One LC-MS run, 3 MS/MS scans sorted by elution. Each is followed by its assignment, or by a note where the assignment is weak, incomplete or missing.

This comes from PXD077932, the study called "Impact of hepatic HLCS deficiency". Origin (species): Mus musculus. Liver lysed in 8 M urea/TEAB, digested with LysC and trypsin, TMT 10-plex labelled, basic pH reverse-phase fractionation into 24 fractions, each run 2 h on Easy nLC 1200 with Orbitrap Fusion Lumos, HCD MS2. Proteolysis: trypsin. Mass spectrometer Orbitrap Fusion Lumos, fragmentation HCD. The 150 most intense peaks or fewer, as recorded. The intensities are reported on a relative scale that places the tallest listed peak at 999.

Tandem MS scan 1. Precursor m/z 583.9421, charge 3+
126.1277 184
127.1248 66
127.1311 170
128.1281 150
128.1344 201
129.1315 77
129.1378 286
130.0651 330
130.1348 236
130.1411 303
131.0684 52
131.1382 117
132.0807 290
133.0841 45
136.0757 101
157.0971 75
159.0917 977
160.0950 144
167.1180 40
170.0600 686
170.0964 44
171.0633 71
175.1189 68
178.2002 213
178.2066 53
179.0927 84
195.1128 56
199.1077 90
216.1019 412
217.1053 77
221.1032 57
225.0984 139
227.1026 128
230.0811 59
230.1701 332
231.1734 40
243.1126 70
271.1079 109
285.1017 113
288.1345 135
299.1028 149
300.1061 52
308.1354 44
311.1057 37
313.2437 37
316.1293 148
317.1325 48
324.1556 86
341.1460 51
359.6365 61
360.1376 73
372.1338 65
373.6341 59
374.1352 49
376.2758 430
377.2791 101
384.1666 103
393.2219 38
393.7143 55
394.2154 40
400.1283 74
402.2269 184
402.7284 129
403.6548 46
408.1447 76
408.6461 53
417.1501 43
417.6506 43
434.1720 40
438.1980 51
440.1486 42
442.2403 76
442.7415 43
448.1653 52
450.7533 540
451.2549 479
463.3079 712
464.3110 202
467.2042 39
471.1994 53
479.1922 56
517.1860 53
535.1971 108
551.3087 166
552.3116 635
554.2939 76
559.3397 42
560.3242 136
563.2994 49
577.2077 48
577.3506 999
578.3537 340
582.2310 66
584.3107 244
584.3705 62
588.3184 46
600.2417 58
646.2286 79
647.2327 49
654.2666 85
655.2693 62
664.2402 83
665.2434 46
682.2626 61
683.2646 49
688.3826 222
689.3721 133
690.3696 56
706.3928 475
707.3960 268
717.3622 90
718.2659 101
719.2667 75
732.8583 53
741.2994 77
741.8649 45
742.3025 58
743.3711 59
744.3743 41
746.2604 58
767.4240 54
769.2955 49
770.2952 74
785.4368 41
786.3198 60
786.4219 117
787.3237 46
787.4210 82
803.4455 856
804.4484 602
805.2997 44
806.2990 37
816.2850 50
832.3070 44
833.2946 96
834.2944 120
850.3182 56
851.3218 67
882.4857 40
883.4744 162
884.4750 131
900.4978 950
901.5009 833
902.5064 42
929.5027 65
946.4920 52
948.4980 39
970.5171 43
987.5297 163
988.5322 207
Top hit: WEYM[Oxidation]HSPPENSK[TMT6plex]
Reliability: 95%
PTMs: oxidation on M4 and a TMT 6/10/11-plex tag on K12 | Share of listed intensity explained: 66% | Source protein: Oxygen-dependent coproporphyrinogen-III oxidase, mitochondrial (Cpox, P36552) | Taxon: Mus musculus | Precursor neutral mass: 1748.804 Da
Fragment matches: {"376.2758": "y1 +K[TMT6plex]", "463.3079": "y2 +S", "577.3506": "y3 +N", "706.3928": "y4 +E", "803.4455": "y5 +P", "402.2269": "y5 2+", "900.4978": "y6 +P", "450.7533": "y6 2+", "987.5297": "y7 +S", "316.1293": "b2 +WE", "479.1922": "b3 +Y", "850.3182": "b6 +M[Oxidation]HS", "559.3397": "y3-H2O", "560.3242": "y3-NH3", "688.3826": "y4-H2O", "689.3721": "y4-NH3", "785.4368": "y5-H2O", "786.4219": "y5-NH3", "393.2219": "y5-H2O 2+", "393.7143": "y5-NH3 2+", "882.4857": "y6-H2O", "883.4744": "y6-NH3", "442.2403": "y6-NH3 2+", "786.3198": "b6-CH4SO", "832.3070": "b6-H2O", "288.1345": "a2", "167.1180": "int(PP-CO)", "195.1128": "int(PP)", "199.1077": "int(PE-CO)", "225.0984": "int(HS)", "227.1026": "int(PE)", "285.1017": "int(M[Oxidation]H)", "311.1057": "int(YM[Oxidation])", "324.1556": "int(PPE)", "341.1460": "int(PEN)", "372.1338": "int(M[Oxidation]HS)", "438.1980": "int(PPEN)", "440.1486": "int(EYM[Oxidation])", "448.1653": "int(YM[Oxidation]H)", "535.1971": "int(YM[Oxidation]HS)", "577.2077": "int(EYM[Oxidation]H)", "136.0757": "imm(Y)", "159.0917": "imm(W)", "230.1701": "tag ion", "126.1277": "tag reporter", "127.1248": "tag reporter", "127.1311": "tag reporter", "128.1281": "tag reporter", "128.1344": "tag reporter", "129.1315": "tag reporter", "129.1378": "tag reporter", "130.1348": "tag reporter", "130.1411": "tag reporter", "131.1382": "tag reporter", "160.0950": "imm(W) M+1", "231.1734": "tag ion M+1", "317.1325": "b2 M+1", "377.2791": "y1 M+1", "394.2154": "y5-NH3 2+ M+1", "402.7284": "y5 2+ M+1", "442.7415": "y6-NH3 2+ M+1", "451.2549": "y6 2+ M+1", "464.3110": "y2 M+1", "578.3537": "y3 M+1", "690.3696": "y4-NH3 M+1", "707.3960": "y4 M+1", "787.3237": "b6-CH4SO M+1", "787.4210": "y5-NH3 M+1", "804.4484": "y5 M+1", "884.4750": "y6-NH3 M+1", "901.5009": "y6 M+1", "902.5064": "y6 M+2"}

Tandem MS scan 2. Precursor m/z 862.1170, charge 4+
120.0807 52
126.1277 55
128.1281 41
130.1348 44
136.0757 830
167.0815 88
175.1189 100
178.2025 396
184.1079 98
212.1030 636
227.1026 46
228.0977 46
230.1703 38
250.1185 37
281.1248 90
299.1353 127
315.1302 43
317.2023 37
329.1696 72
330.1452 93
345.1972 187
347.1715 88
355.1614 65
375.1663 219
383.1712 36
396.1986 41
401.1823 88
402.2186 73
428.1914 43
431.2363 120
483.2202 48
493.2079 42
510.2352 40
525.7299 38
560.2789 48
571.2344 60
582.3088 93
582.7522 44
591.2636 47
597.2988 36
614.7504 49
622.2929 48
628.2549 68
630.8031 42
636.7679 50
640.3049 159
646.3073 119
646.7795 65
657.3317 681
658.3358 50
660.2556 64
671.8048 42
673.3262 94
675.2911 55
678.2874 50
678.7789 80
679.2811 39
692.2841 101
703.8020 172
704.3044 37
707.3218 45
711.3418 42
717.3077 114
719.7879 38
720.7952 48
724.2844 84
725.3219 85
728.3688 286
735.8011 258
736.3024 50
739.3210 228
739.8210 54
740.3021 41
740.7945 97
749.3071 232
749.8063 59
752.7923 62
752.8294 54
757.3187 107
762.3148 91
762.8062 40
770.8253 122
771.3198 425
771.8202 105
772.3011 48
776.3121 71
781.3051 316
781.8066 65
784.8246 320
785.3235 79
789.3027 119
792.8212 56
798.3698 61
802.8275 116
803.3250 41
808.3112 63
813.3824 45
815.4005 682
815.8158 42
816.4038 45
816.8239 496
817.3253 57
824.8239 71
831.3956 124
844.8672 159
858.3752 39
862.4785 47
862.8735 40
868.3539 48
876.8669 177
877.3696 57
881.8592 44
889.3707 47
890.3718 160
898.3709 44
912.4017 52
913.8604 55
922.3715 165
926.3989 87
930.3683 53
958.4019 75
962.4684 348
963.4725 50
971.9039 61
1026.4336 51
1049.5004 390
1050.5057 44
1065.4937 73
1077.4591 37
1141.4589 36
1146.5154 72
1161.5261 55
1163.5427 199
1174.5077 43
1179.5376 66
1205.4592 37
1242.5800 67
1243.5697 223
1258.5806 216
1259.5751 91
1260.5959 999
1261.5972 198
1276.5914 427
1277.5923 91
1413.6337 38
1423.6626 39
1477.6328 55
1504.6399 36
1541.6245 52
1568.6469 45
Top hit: [TMT6plex]-DGPMC[Carbamidomethyl]M[Dioxidation]HDNQGGAP[Oxidation]NYYPNSFSAPEQQR
Reliability: 60%
Could also be: [TMT6plex]-DGPM[Oxidation]C[Carbamidomethyl]M[Dioxidation]HDNQGGAPNYYPNSFSAPEQQR (15%); [TMT6plex]-DGPMC[Carbamidomethyl]M[Dioxidation]HDNQGGAPNYYP[Oxidation]NSFSAPEQQR (10%)
Source protein: Catalase (Cat, P24270) | Taxon: Mus musculus | Precursor neutral mass: 3444.439 Da
Fragment matches for the leading candidate: {"175.1189": "y1 +R", "431.2363": "y3 +QQ", "560.2789": "y4 +E", "657.3317": "y5 +P", "329.1696": "y5 2+", "728.3688": "y6 +A", "815.4005": "y7 +S", "962.4684": "y8 +F", "1049.5004": "y9 +S", "1163.5427": "y10 +N", "1260.5959": "y11 +P", "630.8031": "y11 2+", "1423.6626": "y12 +Y", "345.1972": "b1 +[TMT6plex]-D", "402.2186": "b2 +G", "1205.4592": "b8", "660.2556": "b9 2+ +N", "724.2844": "b10 2+ +Q", "752.7923": "b11 2+ +G", "781.3051": "b12 2+ +G", "816.8239": "b13 2+ +A", "930.3683": "b15 2+ +P[Oxidation]N", "640.3049": "y5-NH3", "711.3418": "y6-NH3", "798.3698": "y7-NH3", "1146.5154": "y10-NH3", "1242.5800": "y11-H2O", "1243.5697": "y11-NH3", "622.2929": "y11-NH3 2+", "772.3011": "b12-H2O 2+", "808.3112": "b13-NH3 2+", "317.2023": "a1", "184.1079": "int(PN-CO)", "212.1030": "int(PN)", "227.1026": "int(PE)", "228.0977": "int(P[Oxidation]N)", "299.1353": "int(AP[Oxidation]N)", "355.1614": "int(PEQ)", "375.1663": "int(YPN)", "483.2202": "int(PEQQ)", "120.0807": "imm(F)", "136.0757": "imm(Y)", "230.1703": "tag ion", "126.1277": "tag reporter", "128.1281": "tag reporter", "130.1348": "tag reporter", "658.3358": "y5 M+1", "781.8066": "b12 2+ M+1", "816.4038": "y7 M+1", "817.3253": "b13 2+ M+1", "963.4725": "y8 M+1", "1050.5057": "y9 M+1", "1261.5972": "y11 M+1"}

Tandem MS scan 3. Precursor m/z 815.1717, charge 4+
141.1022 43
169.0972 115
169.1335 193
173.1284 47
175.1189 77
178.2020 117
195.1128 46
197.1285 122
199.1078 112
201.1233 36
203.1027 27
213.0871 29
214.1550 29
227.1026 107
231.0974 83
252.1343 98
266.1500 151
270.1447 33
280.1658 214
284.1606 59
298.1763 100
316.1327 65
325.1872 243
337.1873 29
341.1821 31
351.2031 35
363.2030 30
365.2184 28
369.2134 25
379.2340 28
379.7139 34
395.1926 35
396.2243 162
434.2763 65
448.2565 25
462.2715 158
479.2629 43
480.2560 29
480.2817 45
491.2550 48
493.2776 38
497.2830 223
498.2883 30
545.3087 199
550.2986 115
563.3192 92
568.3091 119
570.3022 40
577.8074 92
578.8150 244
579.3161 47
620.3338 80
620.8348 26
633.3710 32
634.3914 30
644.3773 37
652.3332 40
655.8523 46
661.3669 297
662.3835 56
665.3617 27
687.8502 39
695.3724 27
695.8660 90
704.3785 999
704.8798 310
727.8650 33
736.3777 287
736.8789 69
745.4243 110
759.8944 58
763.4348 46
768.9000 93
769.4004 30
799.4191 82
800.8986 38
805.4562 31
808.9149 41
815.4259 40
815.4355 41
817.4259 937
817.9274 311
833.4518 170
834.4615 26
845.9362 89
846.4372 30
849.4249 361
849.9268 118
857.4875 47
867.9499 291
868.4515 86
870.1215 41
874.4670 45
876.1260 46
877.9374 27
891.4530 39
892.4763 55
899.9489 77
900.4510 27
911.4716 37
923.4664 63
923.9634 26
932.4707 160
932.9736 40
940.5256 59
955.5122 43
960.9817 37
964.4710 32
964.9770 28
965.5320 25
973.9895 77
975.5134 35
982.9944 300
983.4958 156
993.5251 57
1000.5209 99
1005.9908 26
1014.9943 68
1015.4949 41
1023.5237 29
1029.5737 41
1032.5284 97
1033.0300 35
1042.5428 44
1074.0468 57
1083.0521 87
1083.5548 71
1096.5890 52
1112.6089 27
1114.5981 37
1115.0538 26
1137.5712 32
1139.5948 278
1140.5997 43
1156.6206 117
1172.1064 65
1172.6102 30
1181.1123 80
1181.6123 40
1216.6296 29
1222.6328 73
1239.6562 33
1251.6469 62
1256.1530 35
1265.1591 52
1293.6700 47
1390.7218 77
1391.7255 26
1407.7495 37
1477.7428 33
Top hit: TAPVQAPPAPVTVTETPEPAM[Oxidation]PSGVYRPPGAR
Reliability: 90%
PTMs: oxidation on M21 | Share of listed intensity explained: 67% | Source protein: Protein CDV3 (Cdv3, Q4VAA2) | Taxon: Mus musculus | Precursor neutral mass: 3256.658 Da
Fragment matches: {"175.1189": "y1 +R", "497.2830": "y5", "1156.6206": "y11", "578.8150": "y11 2+", "652.3332": "y12 2+ +M[Oxidation]", "687.8502": "y13 2+ +A", "736.3777": "y14 2+ +P", "491.2550": "y14 3+", "800.8986": "y15 2+ +E", "849.4249": "y16 2+ +P", "899.9489": "y17 2+ +T", "964.4710": "y18 2+ +E", "1014.9943": "y19 2+ +T", "1115.0538": "y21 2+ +TV", "270.1447": "b3 +TAP", "369.2134": "b4 +V", "568.3091": "b6 +QA", "665.3617": "b7 +P", "833.4518": "b9 +PA", "1029.5737": "b11 +PV", "480.2560": "y5-NH3", "799.4191": "y7-NH3", "955.5122": "y9-NH3", "1042.5428": "y10-NH3", "1139.5948": "y11-NH3", "570.3022": "y11-NH3 2+", "1239.6562": "y12-CH4SO", "620.3338": "y12-CH4SO 2+", "655.8523": "y13-CH4SO 2+", "1407.7495": "y14-CH4SO", "704.3785": "y14-CH4SO 2+", "727.8650": "y14-NH3 2+", "768.9000": "y15-CH4SO 2+", "817.4259": "y16-CH4SO 2+", "867.9499": "y17-CH4SO 2+", "932.4707": "y18-CH4SO 2+", "982.9944": "y19-CH4SO 2+", "1005.9908": "y19-H2O 2+", "1083.0521": "y21-CH4SO 2+", "252.1343": "b3-H2O", "351.2031": "b4-H2O", "479.2629": "b5-H2O", "550.2986": "b6-H2O", "1112.6089": "b12-H2O", "805.4562": "a9", "266.1500": "int(APP)", "280.1658": "int(PVT-H2O)", "298.1763": "int(PVT)", "316.1327": "int(PAM[Oxidation])", "325.1872": "int(PVQ)", "337.1873": "int(APPA)", "341.1821": "int(PSGV)", "363.2030": "int(PPAP)", "365.2184": "int(PAPV)", "395.1926": "int(PEPA)", "396.2243": "int(APVQ)", "462.2715": "int(PPAPV)", "493.2776": "int(PVQAP)", "563.3192": "int(PPAPVT)", "498.2883": "y5 M+1", "579.3161": "y11 2+ M+1", "620.8348": "y12-CH4SO 2+ M+1", "704.8798": "y14-CH4SO 2+ M+1", "736.8789": "y14 2+ M+1", "769.4004": "y15-CH4SO 2+ M+1", "817.9274": "y16-CH4SO 2+ M+1", "834.4615": "b9 M+1", "849.9268": "y16 2+ M+1", "868.4515": "y17-CH4SO 2+ M+1", "900.4510": "y17 2+ M+1", "932.9736": "y18-CH4SO 2+ M+1", "964.9770": "y18 2+ M+1", "983.4958": "y19-CH4SO 2+ M+1", "1015.4949": "y19 2+ M+1", "1083.5548": "y21-CH4SO 2+ M+1", "1140.5997": "y11-NH3 M+1"}